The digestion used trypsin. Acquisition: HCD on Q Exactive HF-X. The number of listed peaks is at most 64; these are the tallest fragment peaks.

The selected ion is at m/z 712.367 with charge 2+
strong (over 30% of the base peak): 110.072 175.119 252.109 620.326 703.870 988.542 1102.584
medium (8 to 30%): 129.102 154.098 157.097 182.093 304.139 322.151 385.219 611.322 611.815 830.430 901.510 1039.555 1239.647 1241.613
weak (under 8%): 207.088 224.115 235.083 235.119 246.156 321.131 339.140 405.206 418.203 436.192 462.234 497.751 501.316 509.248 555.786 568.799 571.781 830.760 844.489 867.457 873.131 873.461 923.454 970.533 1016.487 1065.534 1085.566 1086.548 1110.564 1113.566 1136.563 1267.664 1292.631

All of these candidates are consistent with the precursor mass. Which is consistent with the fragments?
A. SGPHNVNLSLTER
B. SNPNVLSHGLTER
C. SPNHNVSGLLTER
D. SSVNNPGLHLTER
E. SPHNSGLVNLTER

The answer is E, SPHNSGLVNLTER. Matching the b and y ions to the spectrum gives 2 for A, 2 for B, 6 for C, 2 for D and 10 for E.

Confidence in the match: 99%
Identified fragments: 110.07 [imm(H)], 157.10 [a2], 175.12 [y1], 224.12 [HN-CO internal], 235.12 [PH internal], 252.11 [HN internal], 304.14 [b3-H2O], 321.13 [HNS-H2O internal], 322.15 [b3], 339.14 [HNS internal], 405.21 [y3], 436.19 [b4], 611.32 [y11-H2O++], 611.82 [y11-NH3++], 620.33 [y11++], 844.49 [y7], 901.51 [y8], 970.53 [y9-H2O], 988.54 [y9], 1085.57 [y10-NH3], 1102.58 [y10], 1239.65 [y11]